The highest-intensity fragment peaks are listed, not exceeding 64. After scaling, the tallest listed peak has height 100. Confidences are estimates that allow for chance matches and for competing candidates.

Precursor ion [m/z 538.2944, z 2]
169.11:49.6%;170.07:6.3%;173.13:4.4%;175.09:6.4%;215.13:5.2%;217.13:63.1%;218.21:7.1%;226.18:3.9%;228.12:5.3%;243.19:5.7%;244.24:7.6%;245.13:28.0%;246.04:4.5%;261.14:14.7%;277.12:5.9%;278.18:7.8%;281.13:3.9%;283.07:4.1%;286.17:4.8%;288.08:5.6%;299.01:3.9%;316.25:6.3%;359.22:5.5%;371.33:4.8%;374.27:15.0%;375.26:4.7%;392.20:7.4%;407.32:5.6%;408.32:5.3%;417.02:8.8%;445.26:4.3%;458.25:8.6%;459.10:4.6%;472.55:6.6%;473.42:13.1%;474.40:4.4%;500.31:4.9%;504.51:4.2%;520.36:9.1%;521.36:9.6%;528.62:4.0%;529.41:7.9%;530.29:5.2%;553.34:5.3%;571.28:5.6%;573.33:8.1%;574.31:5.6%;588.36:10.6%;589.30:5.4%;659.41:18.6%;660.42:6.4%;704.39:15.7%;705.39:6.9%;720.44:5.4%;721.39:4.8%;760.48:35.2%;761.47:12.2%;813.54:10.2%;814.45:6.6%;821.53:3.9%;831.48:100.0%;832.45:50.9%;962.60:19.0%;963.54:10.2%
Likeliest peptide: LMATADVLNK
Estimated probability: 0.99
Mods: none | Formula: C46H82N12O15S | Calculated mass: 1074.5743 Da | Matched intensity: 60% | Bond coverage: 8 of 9 | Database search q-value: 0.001 | Observed mass: 1074.574 Da | Residues whose order the peaks leave open: N9-K10
Ion assignments:
  217.13 a2+
  243.19 y2-H2O+
  244.24 y2-NH3+
  245.13 b2+
  261.14 y2+
  316.25 b3+
  374.27 y3+
  375.26 y3+ M+1
  473.42 y4+
  474.40 y4+ M+1
  571.28 y5-NH3+
  588.36 y5+
  589.30 y5+ M+1
  659.41 y6+
  660.42 y6+ M+1
  760.48 y7+
  761.47 y7+ M+1
  813.54 y8-H2O+
  831.48 y8+
  832.45 y8+ M+1
  962.60 y9+
  963.54 y9+ M+1

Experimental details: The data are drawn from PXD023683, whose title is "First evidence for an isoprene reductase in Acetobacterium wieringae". Conditions of this sample: organism: enrichment culture (Acetobacterium wieringae and Comamonas sp.); material: cells; medium: H2/bicarbonate minimal medium; treatment: isoprene; time: 10 days. Protease used: trypsin. The mass spectrometer used was Orbitrap Fusion Lumos, with HCD as the fragmentation method. The fragment scans are low resolution (about ±0.5 m/z).